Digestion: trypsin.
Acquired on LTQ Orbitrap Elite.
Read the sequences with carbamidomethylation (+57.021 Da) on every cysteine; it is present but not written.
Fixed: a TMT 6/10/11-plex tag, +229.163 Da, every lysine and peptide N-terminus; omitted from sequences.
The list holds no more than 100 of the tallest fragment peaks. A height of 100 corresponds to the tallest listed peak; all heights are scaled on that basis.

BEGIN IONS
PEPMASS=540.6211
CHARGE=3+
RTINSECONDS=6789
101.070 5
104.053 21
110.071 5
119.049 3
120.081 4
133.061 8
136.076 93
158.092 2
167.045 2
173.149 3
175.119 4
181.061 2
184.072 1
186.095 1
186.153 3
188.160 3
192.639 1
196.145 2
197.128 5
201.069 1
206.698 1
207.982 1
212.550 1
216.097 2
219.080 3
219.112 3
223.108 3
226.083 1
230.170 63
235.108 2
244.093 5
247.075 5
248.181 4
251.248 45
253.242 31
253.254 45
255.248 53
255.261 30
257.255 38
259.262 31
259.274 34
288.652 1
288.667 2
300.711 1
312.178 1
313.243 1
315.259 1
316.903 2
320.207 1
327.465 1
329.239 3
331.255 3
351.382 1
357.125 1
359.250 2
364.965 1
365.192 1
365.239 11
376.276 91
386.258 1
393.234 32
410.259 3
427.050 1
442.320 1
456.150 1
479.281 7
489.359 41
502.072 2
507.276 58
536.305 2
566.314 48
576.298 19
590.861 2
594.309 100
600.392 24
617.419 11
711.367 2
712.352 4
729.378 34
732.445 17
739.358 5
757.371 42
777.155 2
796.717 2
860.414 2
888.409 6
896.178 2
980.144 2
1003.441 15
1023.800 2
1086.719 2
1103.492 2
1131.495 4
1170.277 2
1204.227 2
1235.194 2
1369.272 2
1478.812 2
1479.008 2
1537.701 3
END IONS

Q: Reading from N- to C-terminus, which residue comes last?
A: Lysine (K)

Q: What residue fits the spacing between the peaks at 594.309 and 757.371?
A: Peak-to-peak difference 163.062; matches tyrosine (Y), residue mass 163.063.

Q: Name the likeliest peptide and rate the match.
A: YNSYMDQLK
Reliability: very high, 99%

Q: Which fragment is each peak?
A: y1 +K 376.276, y2 +L 489.359, y3 +Q 617.419, y4 +D 732.445, b1 +Y 393.234, b2 +N 507.276, b3 +S 594.309, b4 +Y 757.371, b5 +M 888.409, b6 +D 1003.441, b7 +Q 1131.495, y1-NH3 359.250, y3-NH3 600.392, b3-H2O 576.298, b4-H2O 739.358, a1 365.239, a2 479.281, a3 566.314, a4 729.378, a5 860.414, internal-DQ-CO 216.097, internal-MD-CO 219.080, internal-DQ 244.093, internal-MD 247.075, imm(Q) 101.070, imm(M) 104.053, imm(Y) 136.076, whole tag 230.170